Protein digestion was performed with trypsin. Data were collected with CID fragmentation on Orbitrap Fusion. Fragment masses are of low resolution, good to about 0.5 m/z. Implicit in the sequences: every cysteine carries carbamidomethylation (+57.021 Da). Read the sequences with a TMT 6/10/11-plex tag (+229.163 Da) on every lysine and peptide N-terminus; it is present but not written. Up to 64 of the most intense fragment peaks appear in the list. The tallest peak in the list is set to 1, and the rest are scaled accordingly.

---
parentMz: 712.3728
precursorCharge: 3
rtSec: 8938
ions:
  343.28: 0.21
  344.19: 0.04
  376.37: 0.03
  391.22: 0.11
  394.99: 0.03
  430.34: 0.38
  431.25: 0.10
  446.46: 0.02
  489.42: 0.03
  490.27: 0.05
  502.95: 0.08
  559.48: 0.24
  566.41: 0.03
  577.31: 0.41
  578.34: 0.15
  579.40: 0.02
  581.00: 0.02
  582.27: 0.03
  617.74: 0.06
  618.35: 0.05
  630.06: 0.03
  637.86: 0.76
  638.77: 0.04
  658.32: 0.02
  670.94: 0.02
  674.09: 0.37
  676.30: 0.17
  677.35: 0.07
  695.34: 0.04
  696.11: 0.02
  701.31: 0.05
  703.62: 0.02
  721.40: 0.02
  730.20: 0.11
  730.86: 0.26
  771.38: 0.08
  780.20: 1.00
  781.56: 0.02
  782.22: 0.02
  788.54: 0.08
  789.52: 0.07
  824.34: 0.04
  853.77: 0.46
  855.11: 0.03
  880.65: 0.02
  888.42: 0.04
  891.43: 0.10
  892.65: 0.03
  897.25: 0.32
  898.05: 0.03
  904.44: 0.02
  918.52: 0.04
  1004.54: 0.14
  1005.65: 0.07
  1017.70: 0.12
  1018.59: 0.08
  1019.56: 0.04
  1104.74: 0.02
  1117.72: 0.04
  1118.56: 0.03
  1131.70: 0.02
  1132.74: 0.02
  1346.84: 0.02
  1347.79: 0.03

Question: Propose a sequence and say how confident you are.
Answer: TLDCGDIINDLVFSPAR (confidence 99%)

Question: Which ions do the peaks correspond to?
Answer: 780.20 (b12++), 853.77 (b13++), 577.31 (y5), 430.34 (y4), 674.09 (b10++), 897.25 (b14++), 730.86 (b11++), 559.48 (b8++ or b3), 343.28 (y3), 676.30 (y6), 578.34 (y5 isotope), 1004.54 (b7), 891.43 (b6), 431.25 (y4 isotope), 502.95 (b7++), 677.35 (y6 isotope), 1005.65 (b7 isotope), 701.31 (b4-H2O), 1117.72 (b8), 1118.56 (b8 isotope), 566.41 (y10++), 1346.84 (b10), 1131.70 (y10), 904.44 (y8)

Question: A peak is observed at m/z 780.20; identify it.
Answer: m/z 780.20 is b12++: the first 12 residues (TLDCGDIINDLV), charge 2+.

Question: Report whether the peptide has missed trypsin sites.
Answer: No missed cleavages.

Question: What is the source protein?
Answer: Guanine nucleotide-binding protein (PAPYR_234, A0ABQ8UVT2), residues 233 to 249.